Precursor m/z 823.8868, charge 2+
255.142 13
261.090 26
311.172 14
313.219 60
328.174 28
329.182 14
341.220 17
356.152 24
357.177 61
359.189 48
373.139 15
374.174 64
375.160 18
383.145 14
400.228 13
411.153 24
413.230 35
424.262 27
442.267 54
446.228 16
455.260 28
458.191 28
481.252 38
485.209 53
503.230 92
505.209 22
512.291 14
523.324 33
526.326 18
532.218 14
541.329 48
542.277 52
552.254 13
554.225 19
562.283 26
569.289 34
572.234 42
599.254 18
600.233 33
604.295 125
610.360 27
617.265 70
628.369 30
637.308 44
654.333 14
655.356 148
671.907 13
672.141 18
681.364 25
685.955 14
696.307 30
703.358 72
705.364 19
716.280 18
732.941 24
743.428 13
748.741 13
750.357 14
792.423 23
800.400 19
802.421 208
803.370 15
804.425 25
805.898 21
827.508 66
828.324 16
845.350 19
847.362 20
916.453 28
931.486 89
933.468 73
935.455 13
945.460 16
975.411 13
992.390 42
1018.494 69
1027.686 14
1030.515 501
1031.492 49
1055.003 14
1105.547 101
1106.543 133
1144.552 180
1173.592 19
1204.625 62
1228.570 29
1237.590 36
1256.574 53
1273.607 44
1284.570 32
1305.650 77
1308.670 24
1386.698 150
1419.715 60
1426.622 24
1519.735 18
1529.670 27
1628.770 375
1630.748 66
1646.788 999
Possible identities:
1. EMIENPMFIETHR: very high
Molecular formula: C71H111N19O22S2; Cleavages seen: 9 of 12; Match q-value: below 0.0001; Source protein: Predicted dehydrogenase (SAMN05444388_104131, A0A1M5MCV3); Species: Flavobacterium johnsoniae; Precursor neutral mass: 1645.759 Da; Order taken from the database: E1-M2, T11-R13
Identified fragments: 261.090 (b2), 357.177 (int IEN), 374.174 (b3), 413.230 (y3), 485.209 (b4-H2O), 503.230 (b4), 542.277 (y4), 599.254 (b5-H2O), 600.233 (b5-NH3), 617.265 (b5), 637.308 (y10++), 655.356 (y5), 696.307 (b6-H2O), 750.357 (y12-H2O++), 802.421 (y6), 828.324 (b7-NH3), 845.350 (b7), 916.453 (y7-NH3), 933.468 (y7), 975.411 (b8-NH3), 1030.515 (y8), 1144.552 (y9), 1256.574 (y10-NH3), 1273.607 (y10), 1386.698 (y11)
Probably mixed in: GLGITVSSEVVTGSPDK, 2+, precursor 823.44. Ions: 341.220 (b4), 442.267 (b5), 446.228 (y4), 604.295 (y6), 628.369 (b7), 1105.547 (y11)

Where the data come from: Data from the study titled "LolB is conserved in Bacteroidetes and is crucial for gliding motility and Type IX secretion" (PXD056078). Sample species: Flavobacterium johnsoniae. The digest was prepared with trypsin. The peptides were measured on timsTOF Pro.